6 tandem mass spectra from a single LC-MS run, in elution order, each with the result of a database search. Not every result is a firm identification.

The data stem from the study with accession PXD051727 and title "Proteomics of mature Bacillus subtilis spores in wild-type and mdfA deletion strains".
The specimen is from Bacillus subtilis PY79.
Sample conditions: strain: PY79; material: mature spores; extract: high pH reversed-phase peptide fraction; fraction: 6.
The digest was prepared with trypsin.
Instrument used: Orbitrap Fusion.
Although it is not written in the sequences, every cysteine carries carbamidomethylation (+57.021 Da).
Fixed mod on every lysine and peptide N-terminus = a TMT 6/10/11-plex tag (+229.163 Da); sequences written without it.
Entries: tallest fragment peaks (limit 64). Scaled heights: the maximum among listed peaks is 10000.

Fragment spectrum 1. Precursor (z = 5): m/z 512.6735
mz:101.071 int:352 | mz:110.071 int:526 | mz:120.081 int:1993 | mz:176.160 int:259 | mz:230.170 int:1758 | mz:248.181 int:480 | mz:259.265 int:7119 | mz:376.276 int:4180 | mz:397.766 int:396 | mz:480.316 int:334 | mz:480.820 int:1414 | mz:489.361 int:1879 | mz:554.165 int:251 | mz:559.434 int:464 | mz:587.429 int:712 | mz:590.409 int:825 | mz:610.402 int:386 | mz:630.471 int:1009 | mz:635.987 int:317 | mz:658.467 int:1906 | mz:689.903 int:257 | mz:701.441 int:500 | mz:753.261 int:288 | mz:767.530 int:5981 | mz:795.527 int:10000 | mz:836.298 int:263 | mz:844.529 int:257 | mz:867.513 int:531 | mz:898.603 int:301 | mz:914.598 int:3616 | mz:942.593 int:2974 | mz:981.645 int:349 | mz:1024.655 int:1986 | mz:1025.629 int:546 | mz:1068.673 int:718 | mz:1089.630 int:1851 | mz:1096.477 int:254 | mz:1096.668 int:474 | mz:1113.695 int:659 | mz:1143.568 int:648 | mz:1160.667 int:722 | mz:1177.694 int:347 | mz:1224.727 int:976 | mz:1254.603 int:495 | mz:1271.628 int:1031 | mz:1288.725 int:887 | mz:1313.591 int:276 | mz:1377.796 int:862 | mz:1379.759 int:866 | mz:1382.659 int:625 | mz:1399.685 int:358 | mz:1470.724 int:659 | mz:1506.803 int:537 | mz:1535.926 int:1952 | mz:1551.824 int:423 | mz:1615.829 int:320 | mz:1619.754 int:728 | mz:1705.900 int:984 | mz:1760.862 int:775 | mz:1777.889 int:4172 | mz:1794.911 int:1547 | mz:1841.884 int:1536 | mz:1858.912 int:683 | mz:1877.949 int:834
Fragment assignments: 101.071 imm. Q; 110.071 imm. H; 120.081 imm. F; 230.170 intact tag; 376.276 y1; 489.361 y2; 554.165 internal QCQD[Cation:Na]; 559.434 a1; 587.429 b1; 590.409 y3; 630.471 a2; 658.467 b2; 701.441 y4-NH3; 767.530 a3; 795.527 b3; 914.598 a4; 942.593 b4; 1025.629 b5-CH4SO; 1089.630 b5; 1096.668 b6-CH4SO; 1143.568 y7; 1160.667 b6; 1224.727 b7-CH4SO; 1254.603 y8-NH3; 1271.628 y8; 1288.725 b7; 1382.659 y9-NH3; 1399.685 y9; 1470.724 y10; 1777.889 b11-CH4SO; 1841.884 b11
Rank 1: KAHFM[Oxidation]AQQCQDQTLK with a sodium ion in place of a proton (+21.982 Da) (unlocalised) (90%)
From protein: Uncharacterized protein YuzM (yuzM, C0H3R1)

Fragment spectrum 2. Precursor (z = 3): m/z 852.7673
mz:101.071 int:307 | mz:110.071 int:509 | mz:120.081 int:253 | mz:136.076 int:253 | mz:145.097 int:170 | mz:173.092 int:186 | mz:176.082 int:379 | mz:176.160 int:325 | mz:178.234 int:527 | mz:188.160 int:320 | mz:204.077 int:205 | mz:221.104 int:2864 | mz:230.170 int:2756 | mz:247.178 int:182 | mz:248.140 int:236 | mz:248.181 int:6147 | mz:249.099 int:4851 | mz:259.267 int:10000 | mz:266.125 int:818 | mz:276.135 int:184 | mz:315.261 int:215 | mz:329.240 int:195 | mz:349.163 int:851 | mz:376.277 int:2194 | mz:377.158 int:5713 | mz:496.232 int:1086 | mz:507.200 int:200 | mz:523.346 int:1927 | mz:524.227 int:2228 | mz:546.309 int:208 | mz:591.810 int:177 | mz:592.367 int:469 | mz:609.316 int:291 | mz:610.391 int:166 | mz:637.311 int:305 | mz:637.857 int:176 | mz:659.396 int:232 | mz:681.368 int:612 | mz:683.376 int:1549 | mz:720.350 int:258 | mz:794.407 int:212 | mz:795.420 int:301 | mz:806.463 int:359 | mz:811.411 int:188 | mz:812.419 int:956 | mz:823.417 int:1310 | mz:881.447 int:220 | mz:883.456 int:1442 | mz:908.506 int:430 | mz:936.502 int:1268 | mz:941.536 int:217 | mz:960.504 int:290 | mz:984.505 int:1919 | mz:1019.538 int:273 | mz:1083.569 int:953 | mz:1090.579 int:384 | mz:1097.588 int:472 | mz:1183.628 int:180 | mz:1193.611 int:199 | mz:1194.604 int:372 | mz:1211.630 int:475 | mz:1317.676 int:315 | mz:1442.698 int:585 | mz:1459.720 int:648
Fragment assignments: 101.071 imm. Q; 110.071 imm. H; 120.081 imm. F; 136.076 imm. Y; 230.170 intact tag; 376.277 y1; 523.346 y2; 591.810 b8^2; 683.376 y3; 794.407 y4-H2O; 812.419 y4; 883.456 y5; 984.505 y6; 1097.588 y7; 1193.611 y8-H2O; 1194.604 y8-NH3; 1211.630 y8; 1442.698 b10-NH3; 1459.720 b10
Rank 1: Q[Ammonia-loss]HQFITSQYNITAECFK (25%); alternatively QHQFITSQ[Ammonia-loss]YNITAECFK (25%); alternatively QHQ[Ammonia-loss]FITSQYNITAECFK (25%)
Same sequence; the site is what is uncertain.

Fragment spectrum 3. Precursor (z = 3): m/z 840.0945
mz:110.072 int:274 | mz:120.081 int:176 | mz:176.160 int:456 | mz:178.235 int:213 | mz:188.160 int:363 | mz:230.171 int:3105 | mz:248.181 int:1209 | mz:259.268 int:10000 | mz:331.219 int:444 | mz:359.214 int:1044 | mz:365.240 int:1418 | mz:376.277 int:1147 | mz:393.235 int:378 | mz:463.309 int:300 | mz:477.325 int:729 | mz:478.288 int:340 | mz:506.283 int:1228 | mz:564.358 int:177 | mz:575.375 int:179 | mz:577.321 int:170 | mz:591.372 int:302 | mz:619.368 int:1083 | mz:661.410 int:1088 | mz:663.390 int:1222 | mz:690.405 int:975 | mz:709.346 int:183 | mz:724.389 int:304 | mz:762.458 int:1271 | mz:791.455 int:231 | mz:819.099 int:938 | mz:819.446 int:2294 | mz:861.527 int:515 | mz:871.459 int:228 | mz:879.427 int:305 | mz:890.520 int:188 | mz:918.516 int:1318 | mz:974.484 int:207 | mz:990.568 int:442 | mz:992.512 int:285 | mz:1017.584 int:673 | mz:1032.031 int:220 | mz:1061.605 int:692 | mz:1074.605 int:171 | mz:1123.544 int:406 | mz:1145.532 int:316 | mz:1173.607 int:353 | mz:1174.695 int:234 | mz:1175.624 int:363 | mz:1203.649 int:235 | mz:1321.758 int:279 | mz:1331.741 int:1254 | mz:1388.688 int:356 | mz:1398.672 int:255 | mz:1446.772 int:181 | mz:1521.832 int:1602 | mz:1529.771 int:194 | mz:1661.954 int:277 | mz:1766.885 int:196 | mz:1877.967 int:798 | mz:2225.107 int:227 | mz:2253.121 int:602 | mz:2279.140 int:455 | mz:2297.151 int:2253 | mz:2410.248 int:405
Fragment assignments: 110.072 imm. H; 120.081 imm. F; 230.171 intact tag; 365.240 a1; 376.277 y1; 393.235 b1; 463.309 y2; 564.358 y3; 577.321 b3-CH4SO; 661.410 y4; 724.389 b4-CH4SO; 762.458 y5; 871.459 b5-CH4SO; 1145.532 b7-CH4SO; 1446.772 y11; 1529.771 b11-CH4SO; 1877.967 y14
Rank 1: YM[Oxidation]TFFHDGLTIYTPTSK with a sodium ion in place of a proton (+21.982 Da) (unlocalised) (40%)

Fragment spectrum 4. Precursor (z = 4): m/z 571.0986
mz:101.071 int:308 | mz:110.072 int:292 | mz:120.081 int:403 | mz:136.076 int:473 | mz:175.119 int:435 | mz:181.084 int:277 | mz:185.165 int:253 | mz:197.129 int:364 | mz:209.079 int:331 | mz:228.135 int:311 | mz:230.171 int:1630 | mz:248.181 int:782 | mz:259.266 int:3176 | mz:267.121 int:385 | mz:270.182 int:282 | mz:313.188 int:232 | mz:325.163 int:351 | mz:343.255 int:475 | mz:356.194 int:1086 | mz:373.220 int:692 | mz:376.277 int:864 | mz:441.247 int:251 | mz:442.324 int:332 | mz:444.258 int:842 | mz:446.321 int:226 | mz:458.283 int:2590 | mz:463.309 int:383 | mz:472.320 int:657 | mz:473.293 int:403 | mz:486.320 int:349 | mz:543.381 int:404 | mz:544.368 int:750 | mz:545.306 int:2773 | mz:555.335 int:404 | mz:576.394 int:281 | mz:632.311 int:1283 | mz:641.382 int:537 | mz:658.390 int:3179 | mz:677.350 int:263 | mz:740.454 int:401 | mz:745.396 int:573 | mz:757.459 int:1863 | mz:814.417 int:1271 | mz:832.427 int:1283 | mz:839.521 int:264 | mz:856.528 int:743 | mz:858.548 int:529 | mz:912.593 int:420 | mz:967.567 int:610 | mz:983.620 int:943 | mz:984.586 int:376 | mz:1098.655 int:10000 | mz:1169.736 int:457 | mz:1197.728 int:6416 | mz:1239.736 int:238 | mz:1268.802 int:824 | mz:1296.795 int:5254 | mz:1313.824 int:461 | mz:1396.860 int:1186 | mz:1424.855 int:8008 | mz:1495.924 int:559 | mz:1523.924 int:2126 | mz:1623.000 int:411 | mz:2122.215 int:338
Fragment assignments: 101.071 imm. Q; 175.119 y1; 228.135 internal VQ; 230.171 intact tag; 343.255 b1; 356.194 y3-NH3; 373.220 y3; 444.258 y4; 458.283 b2; 473.293 internal KD; 545.306 y5; 555.335 b3; 641.382 internal DPAK; 658.390 y6; 740.454 internal PAKDV; 757.459 y7; 839.521 internal PAKDVV; 856.528 y8; 967.567 y9-NH3; 984.586 y9; 1098.655 b6; 1169.736 a7; 1197.728 b7; 1268.802 a8; 1296.795 b8; 1396.860 a9; 1424.855 b9; 1495.924 a10; 1523.924 b10; 1623.000 b11
Rank 1: IDPAKDVVQVVITAPTR as its M+1 isotope (99%)
Matched intensity: 74%
From protein: DEAD-box ATP-dependent RNA helicase CshB (cshB, P54475)
Residues whose order the peaks leave open: A4-D6, P15-T16

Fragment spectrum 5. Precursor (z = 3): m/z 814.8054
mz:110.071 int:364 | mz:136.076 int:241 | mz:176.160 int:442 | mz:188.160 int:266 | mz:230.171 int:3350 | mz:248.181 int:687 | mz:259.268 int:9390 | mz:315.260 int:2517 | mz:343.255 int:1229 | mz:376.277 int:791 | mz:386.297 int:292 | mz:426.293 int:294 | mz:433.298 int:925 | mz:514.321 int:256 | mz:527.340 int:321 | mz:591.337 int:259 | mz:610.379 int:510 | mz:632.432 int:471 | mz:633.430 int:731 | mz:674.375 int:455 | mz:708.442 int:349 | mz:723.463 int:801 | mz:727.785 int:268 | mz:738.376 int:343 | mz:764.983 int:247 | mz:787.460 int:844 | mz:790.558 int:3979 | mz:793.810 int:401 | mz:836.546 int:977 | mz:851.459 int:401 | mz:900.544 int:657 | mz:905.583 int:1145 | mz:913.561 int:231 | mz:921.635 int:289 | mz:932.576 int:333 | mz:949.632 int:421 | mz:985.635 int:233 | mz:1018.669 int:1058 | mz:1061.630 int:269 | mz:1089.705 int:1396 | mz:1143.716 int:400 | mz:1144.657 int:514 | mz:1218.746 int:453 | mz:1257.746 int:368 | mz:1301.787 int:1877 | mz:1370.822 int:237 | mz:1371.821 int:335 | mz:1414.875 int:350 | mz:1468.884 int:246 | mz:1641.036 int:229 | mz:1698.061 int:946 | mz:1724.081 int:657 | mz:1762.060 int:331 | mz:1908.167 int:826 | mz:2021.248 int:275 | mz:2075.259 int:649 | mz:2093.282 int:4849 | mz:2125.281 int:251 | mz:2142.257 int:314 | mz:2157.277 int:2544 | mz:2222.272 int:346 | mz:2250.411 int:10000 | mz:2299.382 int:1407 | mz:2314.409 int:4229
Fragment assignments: 230.171 intact tag; 315.260 a1; 343.255 b1; 376.277 y1; 433.298 y2; 738.376 b4; 790.558 y3; 851.459 b5; 905.583 y4; 1018.669 y5; 1089.705 y6; 1218.746 y7; 1301.787 y8-CH4SO; 1414.875 y9-CH4SO; 1641.036 y11-CH4SO
Rank 1: IMTM[Dioxidation]LLIM[Oxidation]EALDKGK (55%); alternatively IM[Dioxidation]TMLLIM[Oxidation]EALDKGK (35%)
Same sequence; the site is what is uncertain.
From protein: D-alanyl-D-alanine carboxypeptidase DacF (dacF, P38422)

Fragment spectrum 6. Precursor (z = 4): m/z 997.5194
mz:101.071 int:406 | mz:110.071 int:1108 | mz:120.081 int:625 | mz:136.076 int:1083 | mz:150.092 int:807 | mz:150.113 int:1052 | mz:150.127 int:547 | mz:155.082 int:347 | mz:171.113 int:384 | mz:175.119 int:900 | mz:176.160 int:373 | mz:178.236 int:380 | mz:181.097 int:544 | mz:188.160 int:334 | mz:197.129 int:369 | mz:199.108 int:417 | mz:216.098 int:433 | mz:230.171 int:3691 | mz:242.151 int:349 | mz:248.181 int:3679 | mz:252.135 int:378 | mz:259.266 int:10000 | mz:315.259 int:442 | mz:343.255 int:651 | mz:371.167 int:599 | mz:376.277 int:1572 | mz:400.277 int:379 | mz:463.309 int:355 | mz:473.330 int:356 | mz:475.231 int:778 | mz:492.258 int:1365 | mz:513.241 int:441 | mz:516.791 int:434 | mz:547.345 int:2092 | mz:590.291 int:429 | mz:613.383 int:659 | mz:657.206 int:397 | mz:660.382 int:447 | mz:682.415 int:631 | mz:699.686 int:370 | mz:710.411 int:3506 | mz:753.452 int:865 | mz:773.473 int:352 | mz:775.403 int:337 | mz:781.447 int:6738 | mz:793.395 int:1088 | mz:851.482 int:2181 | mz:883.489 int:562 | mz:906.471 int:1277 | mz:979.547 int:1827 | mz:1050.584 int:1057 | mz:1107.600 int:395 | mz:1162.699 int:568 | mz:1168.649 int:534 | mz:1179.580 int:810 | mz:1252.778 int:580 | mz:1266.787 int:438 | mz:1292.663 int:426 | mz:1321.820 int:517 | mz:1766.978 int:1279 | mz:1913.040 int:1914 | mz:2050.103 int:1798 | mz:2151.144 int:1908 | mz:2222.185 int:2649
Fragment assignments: 101.071 imm. Q; 110.071 imm. H; 120.081 imm. F; 136.076 imm. Y; 155.082 internal PG; 171.113 internal PT-CO; 175.119 y1; 181.097 internal PT-H2O; 199.108 internal PT; 230.171 intact tag; 315.259 a1; 343.255 b1; 400.277 b2; 475.231 y4-NH3; 492.258 y4; 547.345 b3; 682.415 a4; 710.411 b4; 753.452 a5; 781.447 b5; 851.482 y7; 883.489 y13^2; 979.547 b7; 1050.584 b8; 1107.600 b9; 1913.040 y14; 2050.103 y15; 2151.144 y16; 2222.185 y17
Rank 1: LGFYAPTAGQEASQ[Deamidated]IATHFALEKEDFVLPGYR as its M+1 isotope (30%); alternatively LGFYAPTAGQ[Deamidated]EASQIATHFALEKEDFVLPGYR as its M+1 isotope (30%); alternatively LGFYAPTAGQ[Deamidated]EASQ[Deamidated]IATHFALEKEDFVLPGYR (25%)
The 1 Da shift has two readings: isotope or deamidation.
From protein: Pyruvate dehydrogenase E1 component subunit alpha (pdhA, P21881)